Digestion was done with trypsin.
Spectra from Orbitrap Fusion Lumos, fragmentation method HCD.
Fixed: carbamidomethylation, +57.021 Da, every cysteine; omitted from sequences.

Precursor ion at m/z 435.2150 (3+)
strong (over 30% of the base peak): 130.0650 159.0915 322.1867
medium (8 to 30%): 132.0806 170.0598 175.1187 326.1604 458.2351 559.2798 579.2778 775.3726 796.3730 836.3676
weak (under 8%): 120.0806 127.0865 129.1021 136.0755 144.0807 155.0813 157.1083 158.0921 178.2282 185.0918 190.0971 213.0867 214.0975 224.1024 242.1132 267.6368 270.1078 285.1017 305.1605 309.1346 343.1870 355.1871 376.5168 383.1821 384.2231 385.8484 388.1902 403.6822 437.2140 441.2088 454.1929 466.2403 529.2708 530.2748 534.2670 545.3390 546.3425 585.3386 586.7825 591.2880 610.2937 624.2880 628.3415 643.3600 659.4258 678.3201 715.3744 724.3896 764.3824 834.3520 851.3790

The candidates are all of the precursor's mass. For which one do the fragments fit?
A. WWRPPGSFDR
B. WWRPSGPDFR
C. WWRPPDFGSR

It is B, WWRPSGPDFR. Totals of matched b and y ions: 8 for A, 12 for B and 7 for C.

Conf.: almost certain
What each peak is:
120.0806  Imm-F
127.0865  internal GP-CO
155.0813  internal GP
157.1083  y1-H2O
158.0921  y1-NH3
159.0915  Imm-W
175.1187  y1
185.0918  internal PS
213.0867  internal PD
224.1024  internal PSG-H2O
242.1132  internal PSG
267.6368  y4 2+
270.1078  internal GPD
305.1605  y2-NH3
322.1867  y2
343.1870  internal WR
388.1902  y7 2+
437.2140  y3
454.1929  internal PSGPD
466.2403  y8 2+
529.2708  b3
534.2670  y4
559.2798  y9 2+
591.2880  y5
678.3201  y6
775.3726  y7